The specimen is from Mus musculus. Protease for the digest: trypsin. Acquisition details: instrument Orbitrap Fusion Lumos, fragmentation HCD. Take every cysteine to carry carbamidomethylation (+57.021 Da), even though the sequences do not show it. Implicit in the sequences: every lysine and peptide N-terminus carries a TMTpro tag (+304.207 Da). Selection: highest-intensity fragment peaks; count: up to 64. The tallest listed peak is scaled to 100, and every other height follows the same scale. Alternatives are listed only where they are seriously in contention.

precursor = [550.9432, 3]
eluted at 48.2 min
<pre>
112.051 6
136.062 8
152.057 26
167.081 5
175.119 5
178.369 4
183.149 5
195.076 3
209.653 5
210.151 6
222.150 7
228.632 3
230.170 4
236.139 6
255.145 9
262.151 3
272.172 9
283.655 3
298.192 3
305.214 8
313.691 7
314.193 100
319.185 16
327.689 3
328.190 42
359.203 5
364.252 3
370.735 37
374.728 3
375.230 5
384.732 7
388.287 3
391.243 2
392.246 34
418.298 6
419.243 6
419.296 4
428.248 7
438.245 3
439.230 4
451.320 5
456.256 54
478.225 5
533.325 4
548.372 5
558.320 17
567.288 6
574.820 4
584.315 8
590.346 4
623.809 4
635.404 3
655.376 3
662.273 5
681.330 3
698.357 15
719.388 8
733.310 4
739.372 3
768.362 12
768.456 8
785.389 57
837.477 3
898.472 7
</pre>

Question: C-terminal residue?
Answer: R (arginine).

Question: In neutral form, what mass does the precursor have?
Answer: With 1.00728 as the proton mass, (m/z − 1.00728) × 3 = 1649.808 Da.

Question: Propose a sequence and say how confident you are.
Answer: SPS[+79.9663]PISNQPSPR (confidence 0.99)

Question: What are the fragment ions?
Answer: y1 at 175.119; y4 2+ at 228.632; y2-NH3 at 255.145; y2 at 272.172; y5-H2O 2+ at 283.655; whole tag at 305.214; y3 at 359.203; a1 at 364.252; b1 at 392.246; y4-H2O at 438.245; y4-NH3 at 439.230; y4 at 456.256; b3-H3PO4 at 558.320; y5-NH3 at 567.288; y5 at 584.315; b4-H3PO4 at 655.376; y6-NH3 at 681.330; y6 at 698.357; y7-NH3 at 768.362; b5-H3PO4 at 768.456; y7 at 785.389; y8 at 898.472

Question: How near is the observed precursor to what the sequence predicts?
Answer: The m/z should be 550.9439 in theory, so the error is -1.3 ppm.

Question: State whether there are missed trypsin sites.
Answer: The peptide contains none.